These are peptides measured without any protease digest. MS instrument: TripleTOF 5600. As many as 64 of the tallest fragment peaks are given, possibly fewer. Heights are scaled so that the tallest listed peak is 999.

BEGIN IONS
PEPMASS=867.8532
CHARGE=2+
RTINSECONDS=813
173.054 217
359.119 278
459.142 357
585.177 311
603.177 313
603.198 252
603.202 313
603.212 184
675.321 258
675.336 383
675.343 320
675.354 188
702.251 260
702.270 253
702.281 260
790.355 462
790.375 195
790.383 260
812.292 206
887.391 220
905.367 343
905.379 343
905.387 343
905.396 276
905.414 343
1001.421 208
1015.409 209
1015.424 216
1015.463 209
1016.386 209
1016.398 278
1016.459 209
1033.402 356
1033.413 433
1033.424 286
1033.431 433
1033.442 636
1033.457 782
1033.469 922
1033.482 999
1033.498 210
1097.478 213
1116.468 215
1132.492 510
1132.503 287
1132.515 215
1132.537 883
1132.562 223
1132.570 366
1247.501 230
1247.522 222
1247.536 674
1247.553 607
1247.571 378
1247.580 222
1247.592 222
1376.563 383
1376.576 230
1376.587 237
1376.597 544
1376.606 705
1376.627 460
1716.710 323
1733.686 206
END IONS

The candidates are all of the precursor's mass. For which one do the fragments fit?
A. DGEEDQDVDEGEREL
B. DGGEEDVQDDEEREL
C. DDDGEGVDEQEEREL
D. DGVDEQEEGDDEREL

Answer: B, DGGEEDVQDDEEREL. Count of matched b and y ions: 1 for A, 11 for B, 1 for C and 1 for D.

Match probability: 99%
Peak assignments:
b2 173.054
b4 359.119
b6-H2O 585.177
b6 603.198
y5 675.336
b7 702.251
y6 790.355
b8-H2O 812.292
y7-H2O 887.391
y7 905.387
y8-H2O 1015.424
y8-NH3 1016.398
y8 1033.442
y9 1132.515
y10 1247.536
y11 1376.576